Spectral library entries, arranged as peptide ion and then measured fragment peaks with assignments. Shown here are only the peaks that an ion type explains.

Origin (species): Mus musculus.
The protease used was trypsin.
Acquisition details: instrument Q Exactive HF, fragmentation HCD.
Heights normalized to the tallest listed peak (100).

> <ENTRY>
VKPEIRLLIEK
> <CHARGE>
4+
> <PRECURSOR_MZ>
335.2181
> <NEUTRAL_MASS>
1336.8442
mass/charge | rel. int. (%) | Annotation
:-: | :-: | :-:
102.0554 | 6 | immonium E
129.1022 | 100 | y1-H2O
130.0863 | 19 | y1-NH3
147.1128 | 25 | y1
228.1714 | 6 | b2
258.1447 | 24 | y2-H2O
276.1556 | 12 | y2
370.8995 | 5 | y9³⁺
371.2353 | 6 | y9³⁺ M+1
389.2379 | 5 | y3
413.5999 | 8 | y10³⁺
442.7999 | 7 | y7²⁺
496.2851 | 8 | int(PEIR)
496.3600 | 4 | int(IRLL)
507.3213 | 5 | y8²⁺
547.3405 | 3 | y9-NH3²⁺
555.8463 | 39 | y9²⁺
609.3719 | 8 | int(PEIRL)
722.4583 | 18 | int(PEIRLL)
ID confidence: confident

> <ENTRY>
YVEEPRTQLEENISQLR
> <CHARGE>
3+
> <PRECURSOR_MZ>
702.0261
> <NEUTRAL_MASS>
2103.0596
mass/charge | rel. int. (%) | Annotation
:-: | :-: | :-:
102.0553 | 3 | immonium E
136.0755 | 73 | immonium Y
175.1189 | 6 | y1
235.1437 | 90 | a2
241.0809 | 2 | int(EE-H2O)
259.0924 | 3 | int(EE)
263.1386 | 23 | b2
392.1810 | 4 | b3
416.2625 | 2 | y3
503.2931 | 17 | y4
616.3775 | 5 | y5
730.4197 | 9 | y6
783.4203 | 4 | y13-H2O²⁺
783.9151 | 8 | y13-NH3²⁺
792.4271 | 63 | y13²⁺
847.9455 | 4 | y14-H2O²⁺
856.9482 | 12 | y14²⁺
859.4617 | 10 | y7
912.4633 | 13 | y15-H2O²⁺
912.9624 | 21 | y15-NH3²⁺
921.4697 | 100 | y15²⁺
962.4890 | 2 | y16-NH3²⁺
971.0043 | 16 | y16²⁺
988.5049 | 6 | y8
1003.4848 | 2 | b8
ID confidence: confident

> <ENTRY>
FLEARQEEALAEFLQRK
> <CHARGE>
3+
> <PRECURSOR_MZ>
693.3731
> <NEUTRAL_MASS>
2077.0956
mass/charge | rel. int. (%) | Annotation
:-: | :-: | :-:
102.0555 | 23 | immonium E
120.0810 | 100 | immonium F
129.1023 | 21 | y1-H2O
130.0860 | 15 | y1-NH3
147.1127 | 30 | y1
233.1650 | 57 | a2
261.1601 | 23 | b2
346.2178 | 15 | y5²⁺
431.2727 | 18 | y3
446.2562 | 17 | y7²⁺
502.2466 | 17 | b8²⁺
537.7653 | 25 | b9²⁺
544.3540 | 28 | y4
691.4243 | 40 | y5
820.4660 | 54 | y6
844.9518 | 14 | y14²⁺
845.4489 | 18 | y14²⁺ M+1
874.4313 | 18 | b7
891.5030 | 68 | y7
909.4760 | 49 | y15²⁺
966.0264 | 15 | y16²⁺
966.5162 | 19 | b16²⁺
1003.4965 | 18 | b8
1074.5226 | 59 | b9
1187.6132 | 15 | b10
ID confidence: confident

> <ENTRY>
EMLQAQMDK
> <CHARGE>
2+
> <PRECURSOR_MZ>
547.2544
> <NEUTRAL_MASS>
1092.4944
mass/charge | rel. int. (%) | Annotation
:-: | :-: | :-:
101.0718 | 21 | immonium Q
102.0553 | 23 | a1
129.1024 | 61 | y1-H2O
130.0865 | 41 | y1-NH3
147.1128 | 63 | y1
200.1034 | 22 | int(QA)
233.0954 | 70 | a2
242.1493 | 32 | int(LQ)
243.0804 | 19 | b2-H2O
261.0901 | 33 | b2
262.1406 | 32 | y2
328.1630 | 17 | int(QAQ)
356.1614 | 18 | b3-H2O
393.1793 | 40 | y3
504.2146 | 18 | y4-NH3
521.2380 | 18 | y4
592.2761 | 100 | y5
703.3060 | 60 | y6-NH3
720.3337 | 55 | y6
833.4197 | 62 | y7
ID confidence: confident